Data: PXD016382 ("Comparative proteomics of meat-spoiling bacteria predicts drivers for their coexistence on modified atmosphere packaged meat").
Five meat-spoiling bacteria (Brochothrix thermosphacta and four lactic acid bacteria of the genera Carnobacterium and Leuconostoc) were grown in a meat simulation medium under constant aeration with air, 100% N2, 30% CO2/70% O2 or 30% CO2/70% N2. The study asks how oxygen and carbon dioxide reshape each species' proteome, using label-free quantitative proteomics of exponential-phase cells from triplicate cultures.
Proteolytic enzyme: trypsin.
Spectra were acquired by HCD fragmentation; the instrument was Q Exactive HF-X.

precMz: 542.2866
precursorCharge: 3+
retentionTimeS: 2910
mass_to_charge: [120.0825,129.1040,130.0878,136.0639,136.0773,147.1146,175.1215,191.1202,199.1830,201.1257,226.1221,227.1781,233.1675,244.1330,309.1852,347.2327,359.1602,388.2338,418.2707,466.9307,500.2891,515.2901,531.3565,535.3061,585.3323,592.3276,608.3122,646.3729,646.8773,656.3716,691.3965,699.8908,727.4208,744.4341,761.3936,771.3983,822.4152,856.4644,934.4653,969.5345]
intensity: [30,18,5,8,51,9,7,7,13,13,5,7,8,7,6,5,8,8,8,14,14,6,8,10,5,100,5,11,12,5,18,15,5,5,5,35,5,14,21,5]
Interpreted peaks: imm(F) at 120.08, imm(Y) at 136.08, y1+ at 175.12, y3+ at 388.23, y4+ at 535.31, b5+ at 585.33, y5+ at 592.33, b6+ at 656.37, y6+ at 691.40, b7+ at 771.40, b8+ at 934.47
Sequence: KVDIEADYVGFNVR
Chance of being right: 0.90
Next best: none
Modified residues: none
Monoisotopic mass: 1623.8257 Da
Cleavages seen: 8 of 13
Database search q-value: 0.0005